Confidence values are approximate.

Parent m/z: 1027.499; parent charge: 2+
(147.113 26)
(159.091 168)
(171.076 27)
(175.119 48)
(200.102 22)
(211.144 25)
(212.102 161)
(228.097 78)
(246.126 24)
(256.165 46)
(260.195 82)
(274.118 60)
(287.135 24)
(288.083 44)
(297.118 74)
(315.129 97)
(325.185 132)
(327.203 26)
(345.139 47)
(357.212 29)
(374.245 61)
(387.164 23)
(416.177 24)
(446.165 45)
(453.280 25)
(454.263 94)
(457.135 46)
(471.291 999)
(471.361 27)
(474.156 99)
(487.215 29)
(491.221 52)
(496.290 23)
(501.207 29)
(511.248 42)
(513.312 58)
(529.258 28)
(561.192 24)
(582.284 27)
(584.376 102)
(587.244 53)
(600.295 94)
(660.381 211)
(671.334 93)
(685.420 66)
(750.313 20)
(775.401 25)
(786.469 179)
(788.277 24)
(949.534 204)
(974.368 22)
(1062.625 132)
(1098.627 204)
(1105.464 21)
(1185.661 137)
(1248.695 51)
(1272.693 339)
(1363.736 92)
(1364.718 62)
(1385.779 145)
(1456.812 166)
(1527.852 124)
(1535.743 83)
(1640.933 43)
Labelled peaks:
ion	m/z
y1	147.113
imm. W	159.091
internal LP	211.144
internal PN	212.102
b3-18	228.097
internal SW-28	246.126
y2	260.195
internal SW	274.118
internal D[Carbamidomethyl]D	288.083
b4-18	315.129
internal LPN	325.185
y3-17	357.212
y3	374.245
internal SWD[Carbamidomethyl]	446.165
y4-18	453.280
y4-17	454.263
y4	471.291
b5-18	501.207
internal SWD[Carbamidomethyl]D	561.192
y5	584.376
internal D[Carbamidomethyl]DWL	587.244
y6	685.420
y7	786.469
b7-18	788.277
y8	949.534
b8-18	974.368
y9	1062.625
b9	1105.464
y10	1248.695
y11	1363.736
Rank 1: SGTSWD[Carbamidomethyl]DWLYTTLPNLK
Assignment confidence: moderate
Other contenders: nothing close
Measured neutral mass: 2052.983 Da

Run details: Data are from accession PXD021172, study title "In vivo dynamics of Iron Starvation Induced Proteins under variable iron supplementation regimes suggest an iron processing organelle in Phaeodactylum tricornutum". Species: Phaeodactylum tricornutum. The sample: material: cells. The protease used was trypsin. Instrument | Q Exactive Plus.